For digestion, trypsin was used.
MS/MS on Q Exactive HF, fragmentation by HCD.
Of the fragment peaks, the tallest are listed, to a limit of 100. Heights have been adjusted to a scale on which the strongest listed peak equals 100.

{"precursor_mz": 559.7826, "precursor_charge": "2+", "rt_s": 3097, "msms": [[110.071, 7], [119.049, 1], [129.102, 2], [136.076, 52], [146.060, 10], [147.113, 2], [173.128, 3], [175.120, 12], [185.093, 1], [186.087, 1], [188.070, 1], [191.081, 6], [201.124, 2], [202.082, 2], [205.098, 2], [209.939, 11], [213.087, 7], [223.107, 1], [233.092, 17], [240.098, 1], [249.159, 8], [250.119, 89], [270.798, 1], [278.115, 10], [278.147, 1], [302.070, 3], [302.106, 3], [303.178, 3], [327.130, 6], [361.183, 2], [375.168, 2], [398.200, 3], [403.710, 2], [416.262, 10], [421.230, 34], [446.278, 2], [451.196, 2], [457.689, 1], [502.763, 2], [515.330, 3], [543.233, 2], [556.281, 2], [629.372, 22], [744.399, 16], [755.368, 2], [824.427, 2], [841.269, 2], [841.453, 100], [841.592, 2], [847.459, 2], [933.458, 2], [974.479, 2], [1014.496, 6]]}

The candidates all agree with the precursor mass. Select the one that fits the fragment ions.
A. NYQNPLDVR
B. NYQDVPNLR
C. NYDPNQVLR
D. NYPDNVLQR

Candidate D.

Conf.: secure, 99%
Fragment matches: 136.076 is immonium Y | 175.120 is y1 | 185.093 is internal-PD-28 | 213.087 is internal-PD | 250.119 is a2 | 278.115 is b2 | 303.178 is y2 | 327.130 is internal-PDN | 375.168 is b3 | 416.262 is y3 | 421.230 is y7(2+) | 502.763 is y8(2+) | 515.330 is y4 | 629.372 is y5 | 744.399 is y6 | 824.427 is y7-17 | 841.453 is y7